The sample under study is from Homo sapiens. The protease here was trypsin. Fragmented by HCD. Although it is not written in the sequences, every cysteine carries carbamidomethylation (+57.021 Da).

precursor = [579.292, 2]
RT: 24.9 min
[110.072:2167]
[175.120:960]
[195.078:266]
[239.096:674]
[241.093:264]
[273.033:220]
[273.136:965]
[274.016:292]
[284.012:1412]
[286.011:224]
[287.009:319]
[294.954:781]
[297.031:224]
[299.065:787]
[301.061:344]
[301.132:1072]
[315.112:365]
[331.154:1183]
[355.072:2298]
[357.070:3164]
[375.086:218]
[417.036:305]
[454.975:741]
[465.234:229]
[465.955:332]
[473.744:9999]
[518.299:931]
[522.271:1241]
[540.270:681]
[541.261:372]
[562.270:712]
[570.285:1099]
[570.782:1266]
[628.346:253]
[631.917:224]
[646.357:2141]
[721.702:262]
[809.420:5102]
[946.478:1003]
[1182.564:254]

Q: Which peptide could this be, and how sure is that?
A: NPHYQTLER - very strong, 99%

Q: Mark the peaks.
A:
110.072  imm. H
175.120  y1
195.078  b2-NH3
273.136  int. HY-CO
301.132  int. HY
331.154  b3-H2O
465.234  y7-NH3++
473.744  y7++
518.299  y4
522.271  y8++
570.285  parent-H2O++
570.782  parent-NH3++
628.346  y5-H2O
646.357  y5
809.420  y6
946.478  y7

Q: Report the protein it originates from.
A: DENN domain-containing protein 2C (DENND2C, Q68D51), residues 472 to 480.